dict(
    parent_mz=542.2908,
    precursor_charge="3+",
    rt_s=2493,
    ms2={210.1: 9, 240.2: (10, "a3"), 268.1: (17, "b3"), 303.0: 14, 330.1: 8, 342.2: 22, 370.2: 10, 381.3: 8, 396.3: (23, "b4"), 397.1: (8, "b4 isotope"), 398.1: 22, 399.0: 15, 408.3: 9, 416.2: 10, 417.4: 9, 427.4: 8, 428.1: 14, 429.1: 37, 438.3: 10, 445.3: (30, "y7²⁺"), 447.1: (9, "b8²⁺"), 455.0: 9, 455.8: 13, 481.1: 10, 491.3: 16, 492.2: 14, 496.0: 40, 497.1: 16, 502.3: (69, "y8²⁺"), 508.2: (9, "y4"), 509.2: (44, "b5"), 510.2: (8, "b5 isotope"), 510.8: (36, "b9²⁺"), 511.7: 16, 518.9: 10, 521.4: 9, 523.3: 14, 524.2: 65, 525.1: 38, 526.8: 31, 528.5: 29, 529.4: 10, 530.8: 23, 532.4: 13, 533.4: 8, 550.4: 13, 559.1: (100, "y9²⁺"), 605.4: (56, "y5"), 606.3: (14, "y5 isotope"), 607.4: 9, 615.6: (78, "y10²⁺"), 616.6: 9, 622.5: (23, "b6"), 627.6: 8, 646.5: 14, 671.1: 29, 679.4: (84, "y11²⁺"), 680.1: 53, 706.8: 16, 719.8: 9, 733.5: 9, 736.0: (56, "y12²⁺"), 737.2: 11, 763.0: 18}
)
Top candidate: GPIQILNRQPM[Oxidation]EGR, 99%
PTMs: oxidation on M11
Molecular formula: C68H117N23O21S
Mass error: -0.6 ppm
Cleavages seen: 9 of 13
From protein: DNA-directed RNA polymerase II subunit RPB2 (POLR2B, P30876)
Residues: 1065-1078
Neutral mass: 1623.851 Da
Order taken from the database: G1-P2, M11-R14

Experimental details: Material from Homo sapiens was analysed. Sample conditions: strain: HEK293T; material: nucleosome/chromatin fraction; extract: affinity purification. Protein digestion was performed with trypsin. Expect fragment mass errors of up to 0.5 m/z.